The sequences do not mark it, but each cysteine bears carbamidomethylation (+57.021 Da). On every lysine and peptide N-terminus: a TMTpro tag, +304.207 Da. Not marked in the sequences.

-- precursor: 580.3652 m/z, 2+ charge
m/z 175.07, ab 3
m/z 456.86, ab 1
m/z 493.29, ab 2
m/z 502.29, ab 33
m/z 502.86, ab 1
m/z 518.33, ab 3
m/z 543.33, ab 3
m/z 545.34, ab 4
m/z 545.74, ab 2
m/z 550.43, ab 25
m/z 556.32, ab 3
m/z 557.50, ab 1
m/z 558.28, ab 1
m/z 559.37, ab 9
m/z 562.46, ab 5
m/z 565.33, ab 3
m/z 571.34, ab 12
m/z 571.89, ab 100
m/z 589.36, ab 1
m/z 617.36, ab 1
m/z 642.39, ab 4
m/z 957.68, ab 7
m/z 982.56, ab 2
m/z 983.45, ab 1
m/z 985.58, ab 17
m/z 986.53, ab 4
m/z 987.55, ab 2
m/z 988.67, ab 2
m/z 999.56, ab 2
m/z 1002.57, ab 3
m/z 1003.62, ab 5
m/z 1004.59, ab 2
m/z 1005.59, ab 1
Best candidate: GRVPASIR 90%
Mods: only the fixed ones
Calculated mass: 1158.7158 Da
Mass error: +0.1 ppm
Intensity explained: 21%
Cleavages seen: 3 of 7
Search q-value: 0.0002
Source protein: Histone protein Lsr2 (KY5_4486, A0A291QDE4)
Location: 97-104
Taxon: Streptomyces formicae
What each peak is: 175.07 = y1, 543.33 = y5, 642.39 = y6, 518.33 = b2, 617.36 = b3, 985.58 = b7, 493.29 = b7 2+, 589.36 = a3, 957.68 = a7, 571.34 = parent-H2O 2+, 986.53 = b7 isotope

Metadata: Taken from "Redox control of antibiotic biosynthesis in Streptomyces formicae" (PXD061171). Species sampled: Streptomyces formicae. Recorded for this sample: material: whole-cell biomass; medium: SFM agar; time: 5 days growth. Proteins were proteolysed with trypsin. Spectra were recorded on Orbitrap Eclipse using CID fragmentation. Fragment masses are of low resolution, good to about 0.5 m/z.